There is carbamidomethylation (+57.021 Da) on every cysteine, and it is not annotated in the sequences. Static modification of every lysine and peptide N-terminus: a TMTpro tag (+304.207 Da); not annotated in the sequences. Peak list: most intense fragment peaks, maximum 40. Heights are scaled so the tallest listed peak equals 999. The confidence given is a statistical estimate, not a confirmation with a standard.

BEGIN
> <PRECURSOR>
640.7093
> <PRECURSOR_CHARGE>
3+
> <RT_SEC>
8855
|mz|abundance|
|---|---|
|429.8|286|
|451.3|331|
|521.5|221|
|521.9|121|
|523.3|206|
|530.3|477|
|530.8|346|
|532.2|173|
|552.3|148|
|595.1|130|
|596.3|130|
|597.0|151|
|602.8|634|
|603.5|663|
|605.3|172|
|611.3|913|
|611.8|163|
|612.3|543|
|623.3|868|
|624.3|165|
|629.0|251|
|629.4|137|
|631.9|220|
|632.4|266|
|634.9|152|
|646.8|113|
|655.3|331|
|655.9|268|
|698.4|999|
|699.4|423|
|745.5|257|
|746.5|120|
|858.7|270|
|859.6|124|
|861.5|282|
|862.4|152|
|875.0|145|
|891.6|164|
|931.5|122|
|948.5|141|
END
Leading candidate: LLTLLNSYSPPELR - 0.99
Molecular formula: C82[13C]7H147N19[15N]2O25; Calculated monoisotopic mass: 1919.1053 Da; Precursor error: +0.4 ppm; Intensity explained: 53%; Bonds covered: 7 of 13; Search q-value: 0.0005; From protein: Ubiquitin carboxyl-terminal hydrolase 34 (USP34, Q70CQ2); Location: 3034-3047; Measured neutral mass: 1919.106 Da
Assignments: b7-H2O^2 at 521.5, b7^2 at 530.3, y9^2 at 532.2, b8-H2O^2 at 602.8, y5 at 611.3, b8^2 at 611.8, b3 at 632.4, parent-H2O^3 at 634.9, b9^2 at 655.3, y6 at 698.4, y6 iso1 at 699.4, b4 at 745.5, b4 iso1 at 746.5, b5 at 858.7, b5 iso1 at 859.6, y7 at 861.5, y7 iso1 at 862.4, y8-NH3 at 931.5, y8 at 948.5

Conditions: The specimen is from Homo sapiens. Recorded for this sample: strain: Ramos; material: cells; extract: streptavidin enrichment of probe-labelled proteins (protein-directed ABPP); method: TMT multiplex, MS3, Orbitrap; multiplexed conditions: DMSO or competitors FWG-1A, FWG-1B, FWG-2A, FWG-2B (50 µM, 3 h) followed by alkyne probes FWG-3A, FWG-3B, FWG-4A, FWG-4B (10 µM, 1 h); fraction: 01. Proteins were digested with trypsin. For these spectra the fragmentation method was CID. Expect fragment mass errors of up to 0.5 m/z.